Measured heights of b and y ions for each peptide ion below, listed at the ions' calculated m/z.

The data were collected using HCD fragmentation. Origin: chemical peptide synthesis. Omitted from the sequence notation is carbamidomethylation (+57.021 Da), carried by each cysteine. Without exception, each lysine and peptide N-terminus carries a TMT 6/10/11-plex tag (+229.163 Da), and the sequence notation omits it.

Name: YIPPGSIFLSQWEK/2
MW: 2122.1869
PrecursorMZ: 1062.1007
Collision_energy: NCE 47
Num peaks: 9
376.276 18 y1
393.234 100 b1
505.318 9 y2
506.318 15 b2
691.398 6 y3
712.393 1 y10²⁺
819.456 1 y4
906.488 3 y5
1019.572 1 y6

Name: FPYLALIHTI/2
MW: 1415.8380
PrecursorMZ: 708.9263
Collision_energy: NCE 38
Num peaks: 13
132.102 1 y1
233.150 8 y2
370.208 30 y3
377.239 51 b1
474.291 3 b2
483.293 2 y4
592.855 5 b8²⁺
637.355 24 b3
643.379 5 b9²⁺
750.439 37 b4
821.476 100 b5
934.560 80 b6
1047.644 29 b7

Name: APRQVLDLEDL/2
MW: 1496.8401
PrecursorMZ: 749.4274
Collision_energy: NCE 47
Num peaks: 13
132.102 18 y1
247.129 9 y2
301.207 52 b1
391.248 8 b5²⁺
447.790 11 b6²⁺
505.303 100 b7²⁺
554.361 20 b3
561.845 4 b8²⁺
626.367 4 b9²⁺
682.420 4 b4
781.488 9 b5
894.572 4 b6
1009.599 23 b7

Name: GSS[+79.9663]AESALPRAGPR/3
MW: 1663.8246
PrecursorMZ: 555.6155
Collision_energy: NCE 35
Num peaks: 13
175.119 100 y1
272.172 18 y2
287.192 4 b1
327.196 19 y6²⁺
329.193 5 y3
383.738 11 y7²⁺
400.230 12 y4
419.256 7 y8²⁺
462.772 81 y9²⁺
527.294 10 y10²⁺
562.812 39 y11²⁺
653.384 13 y6
741.302 10 b5

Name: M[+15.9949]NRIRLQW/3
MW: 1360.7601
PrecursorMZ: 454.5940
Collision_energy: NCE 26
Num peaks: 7
205.097 100 y1
324.178 29 b3²⁺
493.288 71 y7²⁺
515.313 57 b6²⁺
579.342 43 b7²⁺
602.341 57 y4
715.425 100 y5

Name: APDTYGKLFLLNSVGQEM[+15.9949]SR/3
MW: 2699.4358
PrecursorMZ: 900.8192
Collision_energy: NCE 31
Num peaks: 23
175.119 10 y1
301.207 100 b1
513.287 60 b3
596.342 30 b7²⁺
652.884 40 b8²⁺
723.309 20 y6
726.419 60 b9²⁺
782.961 60 b10²⁺
839.503 50 b11²⁺
896.524 40 b12²⁺
909.409 10 y8
940.040 30 b13²⁺
989.574 30 b14²⁺
1018.085 10 b15²⁺
1023.452 20 y9
1082.114 10 b16²⁺
1094.585 40 y17²⁺
1136.536 20 y10
1146.636 20 b17²⁺
1200.625 60 y19²⁺
1249.620 10 y11
1263.669 10 b19²⁺
1396.689 10 y12

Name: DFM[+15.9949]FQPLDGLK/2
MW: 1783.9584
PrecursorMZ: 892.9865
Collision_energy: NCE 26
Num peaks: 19
345.197 19 b1
376.276 23 y1
489.360 3 y2
492.266 10 b2
546.381 100 y3
639.301 8 b3
661.408 9 y4
774.492 2 y5
786.369 9 b4
871.545 49 y6
914.428 29 b5
999.604 6 y7
1124.565 3 b7
1146.672 6 y8
1239.592 26 b8
1293.707 2 y9
1296.613 1 b9
1409.697 3 b10
1440.776 2 y10

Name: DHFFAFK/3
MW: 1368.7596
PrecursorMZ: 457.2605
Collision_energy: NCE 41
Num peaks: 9
241.632 17 b2²⁺
315.166 5 b3²⁺
345.197 66 b1
376.276 33 y1
482.256 100 b2
523.344 27 y2
594.381 22 y3
629.324 10 b3
741.450 5 y4